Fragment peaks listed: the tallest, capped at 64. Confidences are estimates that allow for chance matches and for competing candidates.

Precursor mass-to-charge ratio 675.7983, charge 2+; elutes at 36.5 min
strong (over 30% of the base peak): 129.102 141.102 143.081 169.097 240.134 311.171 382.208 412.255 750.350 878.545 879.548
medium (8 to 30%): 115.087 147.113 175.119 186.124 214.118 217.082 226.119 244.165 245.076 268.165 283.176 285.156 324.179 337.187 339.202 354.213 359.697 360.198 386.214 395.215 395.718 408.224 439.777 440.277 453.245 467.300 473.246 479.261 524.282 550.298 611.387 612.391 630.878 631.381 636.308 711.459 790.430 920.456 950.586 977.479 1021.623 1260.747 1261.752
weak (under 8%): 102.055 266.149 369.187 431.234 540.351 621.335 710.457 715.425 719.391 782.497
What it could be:
1. DEEGGINYSPGGR: fairly high, 90%
Modifications: none
Monoisotopic mass: 1349.5848 Da
Precursor mass error: -2.0 ppm
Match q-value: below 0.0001
Organism: Drosophila melanogaster
Order not shown by the fragments: D1-E2, G5-I6, P10-G12
Ions assigned:
y7	750.35
y4	386.21
a2	217.08
b2	245.08
y5	473.25
y10	977.48
y6	636.31
y1	175.12
y9	920.46
y4-17	369.19
imm E	102.06

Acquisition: Taxon: Drosophila melanogaster. Proteolytic enzyme: trypsin. Instrument: Q Exactive; fragmentation: HCD.